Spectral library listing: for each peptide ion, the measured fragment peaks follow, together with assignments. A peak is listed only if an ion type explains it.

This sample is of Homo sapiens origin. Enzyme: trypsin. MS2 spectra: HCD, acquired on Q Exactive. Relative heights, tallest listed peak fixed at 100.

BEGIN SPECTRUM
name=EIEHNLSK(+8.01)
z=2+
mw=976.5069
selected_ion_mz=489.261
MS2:
102.06 <18> (a1)
110.07 <19> (imm. H)
137.12 <100> (y1-H2O)
155.13 <25> (y1)
215.14 <33> (a2)
224.15 <14> (y2-H2O)
242.16 <15> (y2)
243.13 <8> (b2)
381.15 <8> (internal-EHN)
469.29 <8> (y4)
480.25 <10> (precursor-H2O²⁺)
605.27 <17> (b5-H2O)
606.34 <10> (y5)
735.39 <16> (y6)
END SPECTRUM
Confidence: near certain, 99%

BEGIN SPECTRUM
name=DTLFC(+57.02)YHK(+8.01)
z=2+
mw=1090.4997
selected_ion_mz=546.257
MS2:
110.07 <87> (imm. H)
120.08 <50> (imm. F)
136.08 <17> (imm. Y)
137.12 <27> (y1-H2O)
155.13 <27> (y1)
189.09 <100> (a2)
199.07 <40> (b2-H2O)
217.08 <72> (b2)
273.13 <18> (internal-YH-CO)
274.17 <46> (y2-H2O)
292.19 <71> (y2)
301.13 <27> (internal-YH)
308.11 <15> (internal-FC(+57.02))
312.15 <40> (b3-H2O)
381.68 <13> (y5²⁺)
438.22 <10> (y6²⁺)
455.25 <25> (y3)
461.16 <19> (internal-C(+57.02)YH)
608.23 <13> (internal-FC(+57.02)YH)
615.28 <50> (y4)
762.35 <95> (y5)
875.43 <28> (y6)
END SPECTRUM
Confidence: near certain, 99%

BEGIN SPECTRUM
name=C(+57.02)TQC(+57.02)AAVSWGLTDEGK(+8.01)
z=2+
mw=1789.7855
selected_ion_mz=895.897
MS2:
101.07 <66> (imm. Q)
133.04 <33> (a1)
137.12 <34> (y1-H2O)
159.09 <28> (imm. W)
212.15 <30> (y2)
234.09 <31> (a2)
262.08 <27> (b2)
303.11 <23> (internal-C(+57.02)AA)
323.18 <34> (y3-H2O)
341.19 <34> (y3)
372.13 <41> (b3-H2O)
390.14 <48> (b3)
456.22 <28> (y4)
557.26 <57> (y5)
727.37 <84> (y7)
913.45 <41> (y8)
1000.48 <100> (y9)
1099.55 <46> (y10)
1170.58 <44> (y11)
1241.61 <31> (y12)
1401.64 <25> (y13)
END SPECTRUM
Confidence: near certain, 99%

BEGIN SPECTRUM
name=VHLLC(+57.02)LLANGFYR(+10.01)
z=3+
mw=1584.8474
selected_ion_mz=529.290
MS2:
110.07 <27> (imm. H)
120.08 <100> (imm. F)
133.04 <27> (imm. C(cam))
136.08 <38> (imm. Y)
185.13 <47> (y1)
237.13 <56> (b2)
251.15 <16> (internal-HL)
274.12 <11> (internal-LC(+57.02))
319.14 <12> (internal-NGF)
348.19 <30> (y2)
350.22 <65> (b3)
387.21 <13> (internal-LLC(+57.02))
463.30 <35> (b4)
495.26 <12> (y3)
552.28 <51> (y4)
595.34 <17> (a5)
623.33 <75> (b5)
649.29 <20> (y5-NH3)
666.32 <88> (y5)
708.42 <14> (a6)
720.33 <29> (y6-NH3)
736.42 <56> (b6)
850.44 <20> (y7)
END SPECTRUM
Confidence: near certain, 99%